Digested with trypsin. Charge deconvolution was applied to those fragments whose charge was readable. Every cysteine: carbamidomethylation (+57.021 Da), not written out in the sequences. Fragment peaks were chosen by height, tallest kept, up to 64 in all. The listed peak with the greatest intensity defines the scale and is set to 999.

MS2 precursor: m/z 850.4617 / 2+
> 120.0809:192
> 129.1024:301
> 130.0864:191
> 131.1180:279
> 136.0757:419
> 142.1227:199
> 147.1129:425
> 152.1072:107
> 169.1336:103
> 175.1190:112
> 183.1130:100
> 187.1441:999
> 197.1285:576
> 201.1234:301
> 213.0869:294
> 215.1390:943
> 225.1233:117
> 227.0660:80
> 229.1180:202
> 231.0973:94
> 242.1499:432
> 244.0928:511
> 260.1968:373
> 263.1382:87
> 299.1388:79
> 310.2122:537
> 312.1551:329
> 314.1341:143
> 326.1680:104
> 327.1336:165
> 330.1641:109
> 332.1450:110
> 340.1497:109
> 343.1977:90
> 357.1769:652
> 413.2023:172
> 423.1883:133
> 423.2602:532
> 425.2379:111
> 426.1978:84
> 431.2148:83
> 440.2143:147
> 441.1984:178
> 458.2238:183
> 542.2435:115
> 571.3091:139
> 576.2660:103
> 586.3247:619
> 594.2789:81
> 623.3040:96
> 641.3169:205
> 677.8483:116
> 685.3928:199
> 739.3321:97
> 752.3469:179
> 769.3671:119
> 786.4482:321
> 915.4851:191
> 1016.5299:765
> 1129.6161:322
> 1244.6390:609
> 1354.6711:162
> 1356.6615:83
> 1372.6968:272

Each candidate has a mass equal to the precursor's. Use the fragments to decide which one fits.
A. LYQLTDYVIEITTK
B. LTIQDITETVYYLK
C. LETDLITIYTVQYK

Candidate B: LTIQDITETVYYLK. Matching b and y ions: 1 for A, 12 for B and 1 for C.

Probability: 99%
Fragment ions:
129.10: y1-H2O
130.09: y1-NH3
136.08: imm. Y
147.11: y1
183.11: internal-TV-H2O
187.14: a2
197.13: b2-H2O
201.12: internal-TV
213.09: internal-TE-H2O
215.14: b2
229.12: internal-DI
231.10: internal-TE
242.15: internal-IQ
244.09: internal-QD
260.20: y2
263.14: internal-VY
299.14: internal-YY-CO
310.21: b3-H2O
312.16: internal-DIT-H2O
314.13: internal-TET-H2O
327.13: internal-YY
330.16: internal-DIT
332.15: internal-TET
343.20: internal-TIQ
357.18: internal-IQD
423.26: y3
431.21: internal-TETV
458.22: internal-TIQD
571.31: b5
586.32: y4
677.85: y11-H2O^2+
685.39: y5
915.49: y7
1016.53: y8
1129.62: y9
1244.64: y10
1372.70: y11